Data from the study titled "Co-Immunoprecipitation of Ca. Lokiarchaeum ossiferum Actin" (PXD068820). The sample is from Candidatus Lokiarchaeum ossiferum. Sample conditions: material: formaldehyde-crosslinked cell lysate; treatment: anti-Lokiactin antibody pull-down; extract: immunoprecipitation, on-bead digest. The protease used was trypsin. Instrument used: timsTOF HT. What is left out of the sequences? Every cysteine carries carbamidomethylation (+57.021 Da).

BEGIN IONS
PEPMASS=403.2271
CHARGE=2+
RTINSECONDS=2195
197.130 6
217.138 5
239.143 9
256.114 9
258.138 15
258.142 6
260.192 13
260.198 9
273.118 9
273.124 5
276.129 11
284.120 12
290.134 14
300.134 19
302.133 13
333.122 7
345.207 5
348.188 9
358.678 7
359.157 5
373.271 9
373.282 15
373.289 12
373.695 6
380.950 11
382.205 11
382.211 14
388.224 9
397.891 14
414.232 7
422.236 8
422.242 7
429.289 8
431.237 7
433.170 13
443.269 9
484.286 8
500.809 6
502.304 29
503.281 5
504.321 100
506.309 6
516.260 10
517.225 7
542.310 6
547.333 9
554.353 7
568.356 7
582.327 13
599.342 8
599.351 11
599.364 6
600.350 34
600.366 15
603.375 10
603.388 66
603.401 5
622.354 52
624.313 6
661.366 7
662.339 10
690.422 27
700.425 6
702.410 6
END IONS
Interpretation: DSVMLLK (0.95)
Calculated monoisotopic mass: 804.4415 Da
Precursor mass error: -2.3 ppm
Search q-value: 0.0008
Order not shown by the fragments: L6-K7
Identified fragments:
ion	m/z
y_2	260.198
b_3-H2O	284.120
b_3	302.133
y_3	373.282
b_4	433.170
y_4	504.321
y_5	603.388
y_6	690.422